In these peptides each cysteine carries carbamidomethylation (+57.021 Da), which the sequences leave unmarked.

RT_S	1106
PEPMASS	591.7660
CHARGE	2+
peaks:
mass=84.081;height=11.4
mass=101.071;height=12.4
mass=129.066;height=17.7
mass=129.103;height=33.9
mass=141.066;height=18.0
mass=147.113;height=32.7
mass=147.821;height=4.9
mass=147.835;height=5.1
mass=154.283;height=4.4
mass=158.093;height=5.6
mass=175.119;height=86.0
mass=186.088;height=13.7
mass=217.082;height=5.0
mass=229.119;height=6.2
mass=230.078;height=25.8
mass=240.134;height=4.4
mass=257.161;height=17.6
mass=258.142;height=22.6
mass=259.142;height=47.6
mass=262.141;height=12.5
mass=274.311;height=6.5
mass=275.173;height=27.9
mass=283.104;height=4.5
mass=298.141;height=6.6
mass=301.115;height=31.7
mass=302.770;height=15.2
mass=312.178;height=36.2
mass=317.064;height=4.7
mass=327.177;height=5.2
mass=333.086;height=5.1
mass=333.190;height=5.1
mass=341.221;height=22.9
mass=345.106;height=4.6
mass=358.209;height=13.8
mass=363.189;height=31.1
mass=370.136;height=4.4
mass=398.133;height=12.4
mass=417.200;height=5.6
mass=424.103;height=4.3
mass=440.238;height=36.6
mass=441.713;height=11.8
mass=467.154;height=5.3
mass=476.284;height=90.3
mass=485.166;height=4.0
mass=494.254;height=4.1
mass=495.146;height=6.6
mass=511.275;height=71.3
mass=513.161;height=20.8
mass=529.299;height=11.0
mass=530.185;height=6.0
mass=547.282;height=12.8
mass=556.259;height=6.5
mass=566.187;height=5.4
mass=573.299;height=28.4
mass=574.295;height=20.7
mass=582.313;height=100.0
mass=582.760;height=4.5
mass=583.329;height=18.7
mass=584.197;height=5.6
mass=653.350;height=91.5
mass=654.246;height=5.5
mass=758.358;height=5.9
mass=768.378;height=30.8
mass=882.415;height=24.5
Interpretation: AGGDNDAAAQHR
Confidence in the match: 99%
PTMs: none
Formula: C45H71N19O19
Theoretical neutral mass: 1181.5174 Da
Precursor mass error: +0.1 ppm
Explained intensity: 53%
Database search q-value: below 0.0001
Source protein: V-type proton ATPase subunit a (Vha100-2, Q9VE75)
Location: 154-165
Precursor neutral mass: 1181.517 Da
Order not fixed by the main ion series: A1-G2
What each peak is: 101.071 -> a2; 129.066 -> b2; 158.093 -> a3; 175.119 -> y1; 186.088 -> b3; 230.078 -> int. DN; 283.104 -> b4-H2O; 301.115 -> b4; 312.178 -> y2; 327.177 -> y6++; 345.106 -> int. DND; 398.133 -> b5-NH3; 440.238 -> y3; 441.713 -> y8++; 511.275 -> y4; 513.161 -> b6-NH3; 530.185 -> b6; 582.313 -> y5; 582.760 -> parent-H2O++; 584.197 -> b7-NH3; 653.350 -> y6; 654.246 -> b8-H2O; 768.378 -> y7; 882.415 -> y8

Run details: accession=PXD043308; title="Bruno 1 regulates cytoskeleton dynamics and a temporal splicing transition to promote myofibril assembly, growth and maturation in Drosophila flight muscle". Source organism: Drosophila melanogaster. Conditions of this sample: material: flight muscle. The protease used was trypsin. Instrument: Q Exactive HF; fragmentation: HCD.